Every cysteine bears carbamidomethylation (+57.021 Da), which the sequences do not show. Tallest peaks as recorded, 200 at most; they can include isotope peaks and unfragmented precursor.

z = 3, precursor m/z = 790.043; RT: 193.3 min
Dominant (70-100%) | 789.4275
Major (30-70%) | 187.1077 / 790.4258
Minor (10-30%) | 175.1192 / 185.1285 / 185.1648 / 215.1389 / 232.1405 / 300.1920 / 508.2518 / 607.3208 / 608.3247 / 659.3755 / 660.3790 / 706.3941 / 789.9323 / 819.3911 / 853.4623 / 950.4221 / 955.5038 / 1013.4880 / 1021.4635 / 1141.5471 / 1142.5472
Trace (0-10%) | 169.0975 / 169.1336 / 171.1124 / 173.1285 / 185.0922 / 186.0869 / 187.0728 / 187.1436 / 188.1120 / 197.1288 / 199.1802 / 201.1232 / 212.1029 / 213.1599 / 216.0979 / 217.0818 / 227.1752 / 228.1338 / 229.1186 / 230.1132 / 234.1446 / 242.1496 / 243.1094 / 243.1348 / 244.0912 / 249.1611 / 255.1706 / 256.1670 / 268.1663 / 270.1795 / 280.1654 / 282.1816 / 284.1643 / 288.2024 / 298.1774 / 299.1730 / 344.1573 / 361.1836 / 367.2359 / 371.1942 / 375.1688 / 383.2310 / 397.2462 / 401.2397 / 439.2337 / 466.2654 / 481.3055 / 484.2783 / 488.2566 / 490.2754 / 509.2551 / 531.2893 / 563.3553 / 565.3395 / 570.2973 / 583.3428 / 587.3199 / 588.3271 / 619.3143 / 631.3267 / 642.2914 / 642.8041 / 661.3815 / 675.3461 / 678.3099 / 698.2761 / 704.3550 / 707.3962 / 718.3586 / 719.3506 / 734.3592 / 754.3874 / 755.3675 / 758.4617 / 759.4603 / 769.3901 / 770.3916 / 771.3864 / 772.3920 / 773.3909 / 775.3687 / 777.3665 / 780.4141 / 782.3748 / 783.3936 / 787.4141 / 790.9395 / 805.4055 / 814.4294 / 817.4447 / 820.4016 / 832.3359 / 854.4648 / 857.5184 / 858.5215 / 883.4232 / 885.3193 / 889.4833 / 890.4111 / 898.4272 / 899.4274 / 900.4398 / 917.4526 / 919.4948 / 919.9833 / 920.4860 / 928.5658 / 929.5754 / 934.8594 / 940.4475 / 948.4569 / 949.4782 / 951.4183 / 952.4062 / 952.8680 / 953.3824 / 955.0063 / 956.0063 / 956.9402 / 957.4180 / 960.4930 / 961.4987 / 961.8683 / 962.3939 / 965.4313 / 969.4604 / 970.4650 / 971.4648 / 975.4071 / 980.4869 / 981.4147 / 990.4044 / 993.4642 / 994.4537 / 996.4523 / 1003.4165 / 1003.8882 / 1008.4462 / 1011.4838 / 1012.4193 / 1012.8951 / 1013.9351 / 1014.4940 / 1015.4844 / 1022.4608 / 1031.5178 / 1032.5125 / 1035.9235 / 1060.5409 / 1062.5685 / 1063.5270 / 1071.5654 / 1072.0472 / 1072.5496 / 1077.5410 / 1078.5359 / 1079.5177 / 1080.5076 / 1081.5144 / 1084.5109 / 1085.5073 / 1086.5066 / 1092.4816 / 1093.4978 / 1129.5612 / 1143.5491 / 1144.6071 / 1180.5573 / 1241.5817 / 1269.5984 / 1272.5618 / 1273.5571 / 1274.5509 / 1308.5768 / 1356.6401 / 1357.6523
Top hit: ALAPSCLTFVSEAAMDNDIQSK
Conf.: 90%
Lower-ranked matches: none close
Chemical formula: C100H162N26O36S2; Calculated mass: 2367.1086 Da; Share of listed intensity explained: 8%; Bonds covered: 12 of 21; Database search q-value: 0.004; Stretches of unproven order: A1-L2, S5-T8, S11-E12, N17-Q20, S21-K22
Annotation:
- y8, 950.4221
- b2, 185.1285
- y9, 1021.4635
- y7, 819.3911
- y10, 1092.4816
- y8 iso1, 951.4183
- y9 iso1, 1022.4608
- b9, 961.4987
- b3, 256.1670
- y6, 704.3550
- y12, 1308.5768
- b10, 1060.5409
- y7 iso1, 820.4016
- y2, 234.1446
- b8, 814.4294
- y18 2+, 1008.4462
- b11-H2O, 1129.5612
Probably co-isolated: IVGYDAYTQSQGACFVVFEGR (3+), giving y1 175.1192, b2 213.1599, y2 232.1405, b3 270.1795, y3 361.1836, y4 508.2518, y5 607.3208, y6 706.3941, b7 782.3748, y7 853.4623, b8 883.4232, b9 1011.4838, y8 1013.4880, y10 1141.5471, y11 1269.5984, y12 1356.6401

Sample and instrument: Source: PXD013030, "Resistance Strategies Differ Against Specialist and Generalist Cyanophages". Experimental condition: organism: Synechococcus; treatment: cyanophage infection. Proteins were cut into peptides with trypsin. Instrument and fragmentation method: Q Exactive, HCD.